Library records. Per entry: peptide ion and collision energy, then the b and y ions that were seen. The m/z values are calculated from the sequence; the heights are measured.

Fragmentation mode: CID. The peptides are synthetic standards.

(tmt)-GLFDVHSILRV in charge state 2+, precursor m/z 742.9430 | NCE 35
BEGIN PEAKS
274.187 (1) y(2)
287.192 (4) b(1)
387.271 (2) y(3)
400.276 (8) b(2)
449.753 (4) b(6)(2+)
469.775 (8) y(8)(2+)
493.269 (8) b(7)(2+)
500.355 (4) y(4)
543.309 (3) y(9)(2+)
547.344 (6) b(3)
549.811 (3) b(8)(2+)
587.388 (8) y(5)
599.851 (5) y(10)(2+)
606.353 (10) b(9)(2+)
662.371 (100) b(4)
684.404 (41) b(10)(2+)
724.446 (42) y(6)
761.440 (9) b(5)
823.515 (79) y(7)
898.498 (9) b(6)
938.542 (9) y(8)
985.530 (4) b(7)
1085.610 (9) y(9)
1098.615 (2) b(8)
1198.694 (2) y(10)
1211.699 (3) b(9)
END PEAKS

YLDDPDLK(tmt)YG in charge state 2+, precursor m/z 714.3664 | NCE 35
BEGIN PEAKS
239.103 (2) y(2)
277.155 (5) b(2)
392.182 (4) b(3)
412.739 (1) y(5)(2+)
461.266 (6) y(6)(2+)
507.209 (15) b(4)
518.779 (2) y(7)(2+)
576.293 (4) y(8)(2+)
595.319 (29) b(8)(2+)
596.361 (17) y(3)
604.261 (2) b(5)
632.835 (3) y(9)(2+)
676.850 (100) b(9)(2+)
709.445 (2) y(4)
824.472 (3) y(5)
832.372 (5) b(7)
921.524 (28) y(6)
1036.551 (5) y(7)
1151.578 (10) y(8)
1189.630 (1) b(8)
END PEAKS

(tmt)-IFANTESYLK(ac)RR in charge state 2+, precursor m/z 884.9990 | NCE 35
BEGIN PEAKS
331.220 (3) y(2)
343.254 (35) b(1)
432.756 (1) y(6)(2+)
490.323 (32) b(2)
501.326 (2) y(3)
547.801 (1) y(8)(2+)
561.360 (23) b(3)
604.823 (3) y(9)(2+)
614.410 (3) y(4)
640.341 (6) y(10)(2+)
675.403 (29) b(4)
713.875 (19) y(11)(2+)
719.893 (2) b(10)(2+)
776.450 (28) b(5)
777.473 (13) y(5)
797.943 (61) b(11)(2+)
864.505 (86) y(6)
905.493 (82) b(6)
992.525 (15) b(7)
993.548 (9) y(7)
1094.595 (8) y(8)
1155.588 (15) b(8)
1208.638 (5) y(9)
1268.672 (24) b(9)
1279.675 (7) y(10)
1426.744 (10) y(11)
1438.778 (20) b(10)
1594.879 (100) b(11)
END PEAKS

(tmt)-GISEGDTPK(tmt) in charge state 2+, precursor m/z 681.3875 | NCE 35
BEGIN PEAKS
287.192 (6) b(1)
376.276 (29) y(1)
400.276 (7) b(2)
473.328 (23) y(2)
487.308 (4) b(3)
574.376 (54) y(3)
616.350 (14) b(4)
673.372 (2) b(5)
689.403 (1) y(4)
746.425 (12) y(5)
788.399 (100) b(6)
875.467 (3) y(6)
889.446 (12) b(7)
962.499 (10) y(7)
986.499 (1) b(8)
1075.583 (2) y(8)
END PEAKS

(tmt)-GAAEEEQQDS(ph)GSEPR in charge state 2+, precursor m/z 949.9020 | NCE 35
BEGIN PEAKS
272.172 (34) y(2)
287.192 (3) b(1)
358.229 (15) b(2)
401.214 (8) y(3)
414.150 (12) y(7)(2+)
429.266 (18) b(3)
488.246 (20) y(4)
542.209 (16) y(9)(2+)
545.268 (91) y(5)
558.308 (51) b(4)
606.730 (12) y(10)(2+)
671.251 (22) y(11)(2+)
687.351 (61) b(5)
712.266 (77) y(6)
735.773 (29) y(12)(2+)
771.291 (8) y(13)(2+)
806.810 (26) y(14)(2+)
816.394 (82) b(6)
827.293 (22) y(7)
1072.511 (9) b(8)
1083.410 (6) y(9)
1187.538 (100) b(9)
1212.453 (7) y(10)
1341.495 (7) y(11)
1354.536 (12) b(10)
1411.558 (4) b(11)
1470.538 (4) y(12)
1541.575 (2) y(13)
1612.612 (7) y(14)
1627.632 (57) b(13)
1724.685 (5) b(14)
END PEAKS

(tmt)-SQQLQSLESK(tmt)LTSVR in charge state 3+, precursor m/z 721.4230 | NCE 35
BEGIN PEAKS
274.187 (6) y(2)
317.202 (11) b(1)
361.219 (6) y(3)
445.261 (26) b(2)
462.267 (19) y(4)
466.808 (2) y(6)(2+)
510.324 (89) y(7)(2+)
573.319 (62) b(3)
574.845 (70) y(8)(2+)
575.351 (26) y(5)
631.388 (15) y(9)(2+)
674.904 (30) y(10)(2+)
686.403 (45) b(4)
738.933 (13) y(11)(2+)
794.459 (57) b(10)(2+)
795.475 (38) y(12)(2+)
814.462 (34) b(5)
851.001 (43) b(11)(2+)
859.504 (23) y(13)(2+)
901.494 (60) b(6)
923.533 (40) y(14)(2+)
932.609 (6) y(6)
945.041 (53) b(13)(2+)
994.575 (100) b(14)(2+)
1014.578 (11) b(7)
1019.641 (23) y(7)
1143.621 (30) b(8)
1148.684 (26) y(8)
1230.653 (2) b(9)
1261.768 (4) y(9)
1348.800 (11) y(10)
1476.858 (4) y(11)
END PEAKS

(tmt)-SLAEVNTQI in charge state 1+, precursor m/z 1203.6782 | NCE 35
BEGIN PEAKS
430.286 (16) b(2)
501.323 (24) b(3)
630.366 (95) b(4)
729.434 (80) b(5)
843.477 (70) b(6)
887.483 (2) y(8)
944.525 (54) b(7)
1072.584 (100) b(8)
END PEAKS